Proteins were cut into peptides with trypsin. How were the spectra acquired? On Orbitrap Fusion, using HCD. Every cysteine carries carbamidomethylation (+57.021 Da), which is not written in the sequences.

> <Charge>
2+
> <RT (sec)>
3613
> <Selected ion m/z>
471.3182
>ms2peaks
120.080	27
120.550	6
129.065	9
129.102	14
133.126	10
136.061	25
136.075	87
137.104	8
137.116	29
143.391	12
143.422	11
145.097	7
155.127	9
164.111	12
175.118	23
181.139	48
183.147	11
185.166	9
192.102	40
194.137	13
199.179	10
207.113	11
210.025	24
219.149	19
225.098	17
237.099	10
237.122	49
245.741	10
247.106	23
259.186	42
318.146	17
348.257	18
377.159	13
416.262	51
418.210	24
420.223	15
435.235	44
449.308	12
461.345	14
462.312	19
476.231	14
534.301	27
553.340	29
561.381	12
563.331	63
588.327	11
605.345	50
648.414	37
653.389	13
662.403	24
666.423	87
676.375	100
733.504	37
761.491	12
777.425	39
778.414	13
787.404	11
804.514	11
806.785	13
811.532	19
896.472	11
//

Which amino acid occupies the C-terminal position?
Arginine, symbol R.

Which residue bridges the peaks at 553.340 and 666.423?
The spacing comes out at 113.083. That corresponds to leucine or isoleucine (L/I), residue mass 113.084.

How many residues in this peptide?
Number of residues: 8.

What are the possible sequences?
1. LR[Label:13C(6)]LTASLR[Label:13C(6)] - 99%

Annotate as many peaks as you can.
y1-NH3 at 164.111 | y1 at 181.139 | b2-NH3 at 259.186 | precursor-H2O 2+ at 462.312 | y5 at 553.340 | b5 at 561.381 | b6 at 648.414 | y6 at 666.423 | a7 at 733.504 | b7 at 761.491

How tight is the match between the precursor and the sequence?
theoretical_mz=471.3183; error=-0.2 ppm.

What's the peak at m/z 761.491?
Identity of m/z 761.491: b7 - the first 7 residues (LRLTASL), charge 1+.

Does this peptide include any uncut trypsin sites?
Zero.